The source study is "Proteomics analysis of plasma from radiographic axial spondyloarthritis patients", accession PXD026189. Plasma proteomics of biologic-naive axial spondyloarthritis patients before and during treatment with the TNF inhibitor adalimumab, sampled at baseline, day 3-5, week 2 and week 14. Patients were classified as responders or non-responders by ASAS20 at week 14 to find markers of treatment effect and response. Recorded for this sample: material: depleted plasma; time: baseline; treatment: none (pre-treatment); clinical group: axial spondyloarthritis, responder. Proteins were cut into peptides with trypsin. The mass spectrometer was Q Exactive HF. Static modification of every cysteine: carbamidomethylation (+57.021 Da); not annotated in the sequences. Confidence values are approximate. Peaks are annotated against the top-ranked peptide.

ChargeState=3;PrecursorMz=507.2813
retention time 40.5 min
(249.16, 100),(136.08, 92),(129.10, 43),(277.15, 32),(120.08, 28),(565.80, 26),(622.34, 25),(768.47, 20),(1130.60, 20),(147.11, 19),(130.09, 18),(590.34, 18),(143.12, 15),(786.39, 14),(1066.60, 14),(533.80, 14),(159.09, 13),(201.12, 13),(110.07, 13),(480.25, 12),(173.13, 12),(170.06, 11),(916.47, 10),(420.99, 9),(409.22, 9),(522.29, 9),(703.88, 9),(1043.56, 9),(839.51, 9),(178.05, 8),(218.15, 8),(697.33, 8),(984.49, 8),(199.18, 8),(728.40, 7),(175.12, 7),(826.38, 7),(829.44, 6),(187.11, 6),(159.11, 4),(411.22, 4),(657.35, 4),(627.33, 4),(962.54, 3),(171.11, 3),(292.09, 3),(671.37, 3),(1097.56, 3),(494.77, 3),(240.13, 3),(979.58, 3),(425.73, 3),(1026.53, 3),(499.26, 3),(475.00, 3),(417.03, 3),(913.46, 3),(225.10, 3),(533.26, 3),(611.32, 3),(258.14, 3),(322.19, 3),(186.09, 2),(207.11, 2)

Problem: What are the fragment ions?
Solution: y1 (147.11) | y2 (218.15) | y7 (768.47) | y8 (839.51) | y10 (1043.56) | y10++ (522.29) | y11 (1130.60) | y11++ (565.80) | y12++ (622.34) | y13++ (703.88) | b2 (277.15) | y1-H2O (129.10) | y1-NH3 (130.09) | y2-NH3 (201.12) | y11-CH4SO (1066.60) | y11-CH4SO++ (533.80) | y12-CH4SO++ (590.34) | a2 (249.16) | internal-ISG-H2O (240.13) | internal-ISG (258.14) | internal-SGM[Oxidation] (292.09) | immonium Y (136.08)

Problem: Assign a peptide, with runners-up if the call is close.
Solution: IYISGM[Oxidation]APRPSLAK
Confidence: 99%
Alternative assignments: -